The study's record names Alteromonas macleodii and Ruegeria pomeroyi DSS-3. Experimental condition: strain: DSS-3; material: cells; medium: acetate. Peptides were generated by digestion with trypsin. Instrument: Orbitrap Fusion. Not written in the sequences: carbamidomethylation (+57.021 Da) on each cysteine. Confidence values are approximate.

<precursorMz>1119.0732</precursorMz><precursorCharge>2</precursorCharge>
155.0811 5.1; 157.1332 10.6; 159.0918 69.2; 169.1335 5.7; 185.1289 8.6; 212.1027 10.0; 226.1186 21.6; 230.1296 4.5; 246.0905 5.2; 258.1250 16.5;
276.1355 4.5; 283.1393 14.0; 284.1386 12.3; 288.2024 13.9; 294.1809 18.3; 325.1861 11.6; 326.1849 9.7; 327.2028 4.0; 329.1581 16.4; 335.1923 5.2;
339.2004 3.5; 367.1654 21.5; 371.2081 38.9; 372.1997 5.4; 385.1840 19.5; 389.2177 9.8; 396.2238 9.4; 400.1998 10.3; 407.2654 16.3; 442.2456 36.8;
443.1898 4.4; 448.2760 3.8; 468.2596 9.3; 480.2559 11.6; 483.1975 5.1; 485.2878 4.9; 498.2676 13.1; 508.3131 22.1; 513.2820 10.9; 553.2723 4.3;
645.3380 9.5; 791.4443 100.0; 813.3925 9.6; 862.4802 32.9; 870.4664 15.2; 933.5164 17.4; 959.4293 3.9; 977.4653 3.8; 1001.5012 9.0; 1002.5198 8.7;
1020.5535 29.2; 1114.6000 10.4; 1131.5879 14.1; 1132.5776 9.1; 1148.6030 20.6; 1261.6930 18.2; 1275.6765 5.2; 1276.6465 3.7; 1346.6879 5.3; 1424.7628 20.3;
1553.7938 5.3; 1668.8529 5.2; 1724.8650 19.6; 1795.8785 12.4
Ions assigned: 157.1332: a2 | 159.0918: imm(W) | 185.1289: b2 | 230.1296: internal WA-CO | 258.1250: internal WA | 284.1386: internal PW | 294.1809: y2 | 329.1581: internal WAA | 371.2081: b3 | 385.1840: internal PWT | 407.2654: y3 | 442.2456: b4 | 485.2878: a5 | 498.2676: internal PWTL | 508.3131: y4 | 513.2820: b5 | 645.3380: internal PWTLF | 791.4443: y6 | 813.3925: b8 | 862.4802: y7 | 933.5164: y8 | 959.4293: b9-NH3 | 1020.5535: y9 | 1131.5879: y10-NH3 | 1148.6030: y10 | 1261.6930: y11 | 1424.7628: y12 | 1553.7938: y13 | 1724.8650: y15
Possible identities:
1. AIWAAGNEYLQSAAPWTLFK: 0.99
PTMs: none
Precursor error: +0.1 ppm
Bond coverage: 15 of 19
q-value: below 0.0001
From protein: Methionine--tRNA ligase (metG, Q5LTL1)
Residues: 463-482
Precursor neutral mass: 2236.132 Da
Residues the ladder does not order: A1-I2, G6-N7, P15-W16, F19-K20